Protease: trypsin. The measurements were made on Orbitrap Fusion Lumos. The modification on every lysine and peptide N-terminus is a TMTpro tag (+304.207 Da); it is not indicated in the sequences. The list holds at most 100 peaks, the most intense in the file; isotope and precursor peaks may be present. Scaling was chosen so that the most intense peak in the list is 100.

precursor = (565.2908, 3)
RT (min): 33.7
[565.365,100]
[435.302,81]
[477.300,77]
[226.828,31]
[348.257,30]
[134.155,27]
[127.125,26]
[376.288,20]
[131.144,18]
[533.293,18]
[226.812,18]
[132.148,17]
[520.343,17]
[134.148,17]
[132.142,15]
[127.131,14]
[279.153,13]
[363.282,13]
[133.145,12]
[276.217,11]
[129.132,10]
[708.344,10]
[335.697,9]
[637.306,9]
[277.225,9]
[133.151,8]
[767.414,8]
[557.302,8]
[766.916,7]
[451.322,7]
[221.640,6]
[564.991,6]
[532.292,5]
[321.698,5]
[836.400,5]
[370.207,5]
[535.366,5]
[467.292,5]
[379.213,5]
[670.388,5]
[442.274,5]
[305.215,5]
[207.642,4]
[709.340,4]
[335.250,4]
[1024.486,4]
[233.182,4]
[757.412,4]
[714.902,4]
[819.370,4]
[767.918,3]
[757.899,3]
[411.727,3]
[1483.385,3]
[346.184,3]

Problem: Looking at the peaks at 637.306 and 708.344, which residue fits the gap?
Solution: The gap equals 71.038 and corresponds to alanine (A), which has a residue mass of 71.037.

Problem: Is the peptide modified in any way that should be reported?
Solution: Nope.

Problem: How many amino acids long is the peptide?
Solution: 13 residues in total.

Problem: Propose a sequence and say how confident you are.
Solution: HDLSTQAYQGGGR
Conf.: firm
Alternative assignments: none

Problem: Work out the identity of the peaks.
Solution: 127.125 [tag reporter] | 127.131 [tag reporter] | 129.132 [tag reporter] | 131.144 [tag reporter] | 132.142 [tag reporter] | 132.148 [tag reporter] | 133.145 [tag reporter] | 133.151 [tag reporter] | 134.148 [tag reporter] | 134.155 [tag reporter] | 221.640 [b1++] | 279.153 [b2++] | 305.215 [intact tag] | 335.697 [b3++] | 346.184 [y4] | 370.207 [b4-H2O++] | 379.213 [b4++] | 442.274 [b1] | 557.302 [b2] | 637.306 [y6] | 670.388 [b3] | 708.344 [y7] | 757.412 [b4] | 819.370 [y8-NH3] | 836.400 [y8] | 1024.486 [y10]

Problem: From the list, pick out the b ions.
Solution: b1, b2, b3 and b4.

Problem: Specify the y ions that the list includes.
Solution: y4, y6, y7, y8 and y10.

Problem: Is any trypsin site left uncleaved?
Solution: It has none.